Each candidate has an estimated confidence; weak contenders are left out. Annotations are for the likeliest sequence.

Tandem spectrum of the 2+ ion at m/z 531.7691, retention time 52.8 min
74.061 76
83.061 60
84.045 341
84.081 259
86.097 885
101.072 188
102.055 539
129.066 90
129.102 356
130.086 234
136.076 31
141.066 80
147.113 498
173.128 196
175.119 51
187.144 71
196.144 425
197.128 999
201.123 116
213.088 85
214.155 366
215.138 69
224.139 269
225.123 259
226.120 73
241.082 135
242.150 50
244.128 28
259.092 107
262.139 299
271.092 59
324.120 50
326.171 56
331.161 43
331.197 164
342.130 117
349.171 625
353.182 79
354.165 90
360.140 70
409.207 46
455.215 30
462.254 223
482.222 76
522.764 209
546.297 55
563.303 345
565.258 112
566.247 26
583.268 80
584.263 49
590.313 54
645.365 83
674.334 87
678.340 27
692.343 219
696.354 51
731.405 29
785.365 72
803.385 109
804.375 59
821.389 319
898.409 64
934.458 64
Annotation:
* 147.11 = y1 +K
* 262.14 = y2 +D
* 349.17 = y3 +S
* 462.25 = y4 +L
* 563.30 = y5 +T
* 692.34 = y6 +E
* 821.39 = y7 +E
* 242.15 = b2 +QL
* 129.10 = y1-18
* 130.09 = y1-17
* 244.13 = y2-18
* 331.16 = y3-18
* 674.33 = y6-18
* 224.14 = b2-18
* 225.12 = b2-17
* 353.18 = b3-18
* 354.17 = b3-17
* 482.22 = b4-18
* 583.27 = b5-18
* 696.35 = b6-18
* 898.41 = b8-18
* 101.07 = a1
* 214.16 = a2
* 522.76 = prec-18^2
* 173.13 = int LS-28
* 187.14 = int TL-28
* 197.13 = int TL-18
* 201.12 = int LS
* 215.14 = int TL
* 241.08 = int EE-18
* 259.09 = int EE
* 342.13 = int EET-18
* 360.14 = int EET
* 74.06 = imm T
* 84.05 = imm E-18
* 84.08 = imm K-17
* 86.10 = imm L/I
* 102.06 = imm E
Top candidate: QLEETLSDK (confidence 99%)
Monoisotopic mass: 1061.5241 Da
Precursor mass error: -0.4 ppm
Share of listed intensity explained: 82%
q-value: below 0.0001
Order not fixed by the main ion series: Q1-L2

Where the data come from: The biological material was derived from Glycine max. Conditions of this sample: material: leaf; setting: growth chamber, vermiculite; time: 28 days after planting. Proteolysis was carried out with trypsin. The instrument used was Q Exactive HF.